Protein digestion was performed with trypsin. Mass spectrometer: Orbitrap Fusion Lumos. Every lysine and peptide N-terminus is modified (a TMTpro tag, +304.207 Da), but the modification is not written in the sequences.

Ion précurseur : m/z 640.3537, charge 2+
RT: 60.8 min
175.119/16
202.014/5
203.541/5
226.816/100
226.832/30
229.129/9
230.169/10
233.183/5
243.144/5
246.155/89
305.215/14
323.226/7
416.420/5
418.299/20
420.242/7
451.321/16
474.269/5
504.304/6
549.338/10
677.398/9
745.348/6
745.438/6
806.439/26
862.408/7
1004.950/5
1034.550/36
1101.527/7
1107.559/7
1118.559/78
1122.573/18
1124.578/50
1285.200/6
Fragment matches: y1 (175.119), y2-NH3 (229.129), y2 (246.155), cleaved tag (305.215), b1 (418.299), y4 (474.269), b2 (549.338), b4 (677.398), b5 (806.439), y8 (862.408), b7 (1034.550)
ID: LMAGELDAR
Posterior probability: 0.99
Molecular formula: C48[13C]7H95N13[15N]2O17S
Bond coverage: 6 of 8
Order not shown by the fragments: A3-G4, L6-D7